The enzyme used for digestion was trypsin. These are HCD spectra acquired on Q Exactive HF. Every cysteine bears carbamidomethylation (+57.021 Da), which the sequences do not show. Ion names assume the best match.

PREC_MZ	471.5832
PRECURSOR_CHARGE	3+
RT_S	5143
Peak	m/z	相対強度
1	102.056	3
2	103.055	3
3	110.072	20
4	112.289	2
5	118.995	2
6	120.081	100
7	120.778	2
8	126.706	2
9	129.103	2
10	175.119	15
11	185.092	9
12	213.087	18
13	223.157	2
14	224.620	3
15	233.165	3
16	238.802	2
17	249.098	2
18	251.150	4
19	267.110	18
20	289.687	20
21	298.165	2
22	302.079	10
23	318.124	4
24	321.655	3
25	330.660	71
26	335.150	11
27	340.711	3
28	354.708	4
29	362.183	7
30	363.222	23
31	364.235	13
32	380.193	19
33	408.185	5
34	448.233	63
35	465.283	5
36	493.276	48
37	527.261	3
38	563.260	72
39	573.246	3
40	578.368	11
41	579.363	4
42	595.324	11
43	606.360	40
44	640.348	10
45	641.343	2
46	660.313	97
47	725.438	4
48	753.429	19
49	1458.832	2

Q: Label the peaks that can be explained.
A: {"y1 +R": 175.119, "y2 +C": 335.150, "y3 +L": 448.233, "y3++": 224.620, "y4 +D": 563.260, "y5 +P": 660.313, "y5++": 330.660, "b3 +LLH": 364.235, "b4 +E": 493.276, "b5 +L": 606.360, "b6 +F": 753.429, "y2-NH3": 318.124, "y5-H2O++": 321.655, "a4": 465.283, "a5": 578.368, "a6": 725.438, "int. PD-CO": 185.092, "int. PD": 213.087, "int. LH-CO": 223.157, "int. HE-H2O": 249.098, "int. LH": 251.150, "int. HE": 267.110, "int. LHE-H2O": 362.183, "int. LHE": 380.193, "int. HELF": 527.261, "E immonium": 102.056, "H immonium": 110.072, "F immonium": 120.081}

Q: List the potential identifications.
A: LLHELFPDLCR
Confidence in the match: 0.99

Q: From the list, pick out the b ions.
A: b3, b4, b5 and b6.

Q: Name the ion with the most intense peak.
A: m/z 120.081: F immonium, the immonium ion of phenylalanine.